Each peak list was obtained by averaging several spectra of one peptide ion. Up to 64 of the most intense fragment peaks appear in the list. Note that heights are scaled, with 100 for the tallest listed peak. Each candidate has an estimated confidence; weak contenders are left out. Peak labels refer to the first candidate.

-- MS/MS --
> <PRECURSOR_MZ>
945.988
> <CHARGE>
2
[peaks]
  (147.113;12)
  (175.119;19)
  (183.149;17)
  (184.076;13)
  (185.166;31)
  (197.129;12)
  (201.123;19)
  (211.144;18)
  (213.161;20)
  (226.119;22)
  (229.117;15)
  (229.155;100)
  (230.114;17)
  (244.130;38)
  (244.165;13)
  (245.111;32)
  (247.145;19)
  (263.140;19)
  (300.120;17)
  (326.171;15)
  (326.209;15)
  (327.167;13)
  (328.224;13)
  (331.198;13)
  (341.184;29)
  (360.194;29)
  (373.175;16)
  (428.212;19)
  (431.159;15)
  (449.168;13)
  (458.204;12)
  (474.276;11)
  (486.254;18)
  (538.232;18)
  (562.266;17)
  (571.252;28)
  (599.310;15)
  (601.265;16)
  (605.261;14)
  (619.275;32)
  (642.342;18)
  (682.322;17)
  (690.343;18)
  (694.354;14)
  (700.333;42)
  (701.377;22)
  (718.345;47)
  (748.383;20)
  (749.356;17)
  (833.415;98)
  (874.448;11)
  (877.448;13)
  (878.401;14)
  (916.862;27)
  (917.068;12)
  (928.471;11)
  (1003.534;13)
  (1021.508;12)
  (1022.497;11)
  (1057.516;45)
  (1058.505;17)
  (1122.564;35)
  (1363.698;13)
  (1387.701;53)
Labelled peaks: y1 +K = 147.113; y2 +P = 244.165; y3 +S = 331.198; y8 = 874.448; y9 +F = 1021.508; y10 +T = 1122.564; y12 +QI = 1363.698; b2 +VI = 213.161; y9-H2O = 1003.534; a2 = 185.166; y9 iso1 = 1022.497
Proposed sequence: VIEADQITFETVDVSPK 0.90
Molecular formula: C84H135N19O30 | Matched intensity: 13% | Cleavages seen: 8 of 16

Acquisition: Origin (species): Escherichia coli. Fragmentation: HCD.